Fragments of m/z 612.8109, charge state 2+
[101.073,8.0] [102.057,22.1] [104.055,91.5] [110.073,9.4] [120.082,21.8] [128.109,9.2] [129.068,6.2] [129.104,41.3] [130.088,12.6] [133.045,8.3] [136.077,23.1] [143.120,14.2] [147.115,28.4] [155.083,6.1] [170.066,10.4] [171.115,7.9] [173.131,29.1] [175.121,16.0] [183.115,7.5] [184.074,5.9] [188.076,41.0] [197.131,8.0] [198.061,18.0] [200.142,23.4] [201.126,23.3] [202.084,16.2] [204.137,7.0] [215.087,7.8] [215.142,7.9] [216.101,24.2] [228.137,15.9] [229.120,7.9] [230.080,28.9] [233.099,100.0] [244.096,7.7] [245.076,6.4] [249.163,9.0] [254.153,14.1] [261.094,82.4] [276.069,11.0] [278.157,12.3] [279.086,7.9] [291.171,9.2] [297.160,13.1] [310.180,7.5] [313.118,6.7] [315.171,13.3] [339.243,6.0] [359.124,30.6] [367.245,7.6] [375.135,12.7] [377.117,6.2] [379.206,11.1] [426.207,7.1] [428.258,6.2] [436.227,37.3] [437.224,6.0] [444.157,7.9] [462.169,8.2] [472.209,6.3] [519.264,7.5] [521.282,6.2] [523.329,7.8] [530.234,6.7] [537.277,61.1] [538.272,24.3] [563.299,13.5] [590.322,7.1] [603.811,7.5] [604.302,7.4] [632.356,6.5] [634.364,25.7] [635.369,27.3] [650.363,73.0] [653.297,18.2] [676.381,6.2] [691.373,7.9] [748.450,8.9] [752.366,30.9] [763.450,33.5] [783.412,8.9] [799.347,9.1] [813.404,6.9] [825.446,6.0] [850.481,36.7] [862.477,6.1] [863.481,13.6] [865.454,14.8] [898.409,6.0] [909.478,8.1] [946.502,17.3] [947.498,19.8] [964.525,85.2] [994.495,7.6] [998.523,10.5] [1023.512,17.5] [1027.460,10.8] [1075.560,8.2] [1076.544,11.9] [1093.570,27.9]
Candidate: MENSLLTGTMK
Confidence: almost certain
Modifications: none | Elemental formula: C50H89N13O18S2 | Bonds covered: 10 of 10 | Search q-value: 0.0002 | From protein: Diaminopimelate decarboxylase (lysA, A0AAW9KA19) | Location: 1-11 | Order taken from the database: none
Matched peaks:
233.099,a2
104.055,imm. M
964.525,y9
261.094,b2
650.363,y6
537.277,y5
129.104,y1-18
436.227,y4
850.481,y8
763.450,y7
173.131,int(SL-28)
147.115,y1
1093.570,y10
216.101,int(EN-28)
201.126,int(SL)
102.057,imm. E
947.498,y9-17
202.084,int(NS)
315.171,int(NSL)
297.160,int(NSL-18)
375.135,b3
130.088,y1-17
278.157,y2
1076.544,y10-17
379.206,y3
1075.560,y10-18
462.169,b4
197.131,int(LT-18)
444.157,b4-18
215.142,int(LT)
244.096,int(EN)
519.264,y5-18
183.115,int(SL-18)
604.302,precursor-17^2
632.356,y6-18
428.258,int(NSLL)
184.074,int(NS-18)
Looks chimeric with: NDEIVDTFDR, charge 2, m/z 612.29; its peaks: y1 175.121, b2 230.080, b3 359.124, b4 472.209, y4 538.272, y5 653.297, y6 752.366, y7 865.454, y8 994.495

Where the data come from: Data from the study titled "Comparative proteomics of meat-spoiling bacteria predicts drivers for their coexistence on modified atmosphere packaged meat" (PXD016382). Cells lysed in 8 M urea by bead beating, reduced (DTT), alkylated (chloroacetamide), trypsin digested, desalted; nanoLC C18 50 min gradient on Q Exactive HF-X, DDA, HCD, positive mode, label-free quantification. Proteolytic enzyme: trypsin. Data were collected with HCD fragmentation on Q Exactive HF-X.